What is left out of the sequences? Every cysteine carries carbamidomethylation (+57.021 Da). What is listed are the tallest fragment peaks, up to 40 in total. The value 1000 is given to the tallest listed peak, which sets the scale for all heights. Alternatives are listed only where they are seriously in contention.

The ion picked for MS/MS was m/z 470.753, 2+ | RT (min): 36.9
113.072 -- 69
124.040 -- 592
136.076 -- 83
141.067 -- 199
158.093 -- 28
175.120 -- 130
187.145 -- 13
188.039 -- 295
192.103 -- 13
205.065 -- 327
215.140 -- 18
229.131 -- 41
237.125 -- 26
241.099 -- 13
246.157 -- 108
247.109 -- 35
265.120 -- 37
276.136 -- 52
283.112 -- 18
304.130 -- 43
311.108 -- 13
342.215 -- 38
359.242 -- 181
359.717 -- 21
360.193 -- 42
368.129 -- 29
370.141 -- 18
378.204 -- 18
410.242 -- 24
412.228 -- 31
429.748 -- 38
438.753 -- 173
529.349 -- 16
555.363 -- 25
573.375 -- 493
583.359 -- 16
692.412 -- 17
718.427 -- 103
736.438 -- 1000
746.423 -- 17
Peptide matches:
#1 GM(+15.99)YTLLAR 99%
PTMs: oxidation on M2
Chemical formula: C41H69N11O12S
Calculated mass: 939.4848 Da
Source protein: BLOC-1-related complex subunit 6 (BORCS6, Q96GS4)
Measured neutral mass: 939.491 Da
Order not fixed by the main ion series: G1-M2, T4-L5
Peak assignments:
136.076  immonium Y
141.067  b(2)-CH4SO
158.093  y(1)-NH3
175.120  y(1)
187.145  int TL-CO
205.065  b(2)
215.140  int TL
229.131  y(2)-NH3
237.125  int YT-CO
246.157  y(2)
247.109  int YT-H2O
265.120  int YT
283.112  int M(+15.99)Y-CO
304.130  b(3)-CH4SO
311.108  int M(+15.99)Y
342.215  y(3)-NH3
359.242  y(3)
359.717  y(6)-H2O^2
360.193  int YTL-H2O
368.129  b(3)
378.204  int YTL
438.753  precursor-CH4SO^2
555.363  y(5)-H2O
573.375  y(5)
718.427  y(6)-H2O
736.438  y(6)

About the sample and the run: The sample was sourced from Homo sapiens. Protein cleavage by trypsin. Fragmentation was done with HCD.